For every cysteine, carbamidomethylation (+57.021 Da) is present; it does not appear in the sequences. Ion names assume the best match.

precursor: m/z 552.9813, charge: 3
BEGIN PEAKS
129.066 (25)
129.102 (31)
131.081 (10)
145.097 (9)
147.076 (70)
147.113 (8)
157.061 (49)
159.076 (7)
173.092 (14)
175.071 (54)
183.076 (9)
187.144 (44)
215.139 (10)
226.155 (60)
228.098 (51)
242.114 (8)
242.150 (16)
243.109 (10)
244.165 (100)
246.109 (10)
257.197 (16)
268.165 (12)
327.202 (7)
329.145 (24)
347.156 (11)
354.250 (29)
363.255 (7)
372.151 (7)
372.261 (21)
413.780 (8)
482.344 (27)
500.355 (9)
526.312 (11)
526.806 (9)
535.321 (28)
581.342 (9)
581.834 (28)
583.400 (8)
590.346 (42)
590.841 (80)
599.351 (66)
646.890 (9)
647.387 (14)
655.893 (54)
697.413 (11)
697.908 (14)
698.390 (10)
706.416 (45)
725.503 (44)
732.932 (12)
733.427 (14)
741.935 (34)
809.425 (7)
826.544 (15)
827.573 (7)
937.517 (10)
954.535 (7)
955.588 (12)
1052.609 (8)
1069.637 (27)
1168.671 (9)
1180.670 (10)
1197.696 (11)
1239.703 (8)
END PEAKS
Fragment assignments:
- 147.113: y1 +K
- 244.165: y2 +P
- 372.261: y3 +K
- 500.355: y4 +K
- 725.503: y6 +PK
- 363.255: y6²⁺
- 826.544: y7 +T
- 413.780: y7²⁺
- 955.588: y8 +E
- 1069.637: y9 +N
- 535.321: y9²⁺
- 1197.696: y10 +Q
- 599.351: y10²⁺
- 655.893: y11²⁺ +I
- 706.416: y12²⁺ +T
- 741.935: y13²⁺ +A
- 175.071: b2 +SS
- 246.109: b3 +A
- 347.156: b4 +T
- 129.102: y1-H2O
- 226.155: y2-H2O
- 354.250: y3-H2O
- 482.344: y4-H2O
- 1052.609: y9-NH3
- 526.312: y9-H2O²⁺
- 526.806: y9-NH3²⁺
- 1180.670: y10-NH3
- 590.346: y10-H2O²⁺
- 590.841: y10-NH3²⁺
- 646.890: y11-H2O²⁺
- 697.413: y12-H2O²⁺
- 697.908: y12-NH3²⁺
- 732.932: y13-H2O²⁺
- 733.427: y13-NH3²⁺
- 157.061: b2-H2O
- 228.098: b3-H2O
- 329.145: b4-H2O
- 698.390: b13-H2O²⁺
- 147.076: a2
- 131.081: internal SA-CO
- 145.097: internal AT-CO
- 159.076: internal SA
- 173.092: internal AT
- 187.144: internal TI-CO
- 215.139: internal TI
- 242.150: internal IQ
- 243.109: internal QN
- 257.197: internal KK
- 327.202: internal TPK
- 372.151: internal QNE
- 647.387: y11-H2O²⁺ iso1
Peptide matches:
* SSATIQNETPKKKPK 99%
Modifications: none
Formula: C71H125N21O24
Precursor neutral mass: 1655.922 Da

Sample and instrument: Experimental condition: run type: standard. Fragmentation used: HCD. These are synthetic peptides, not a digest.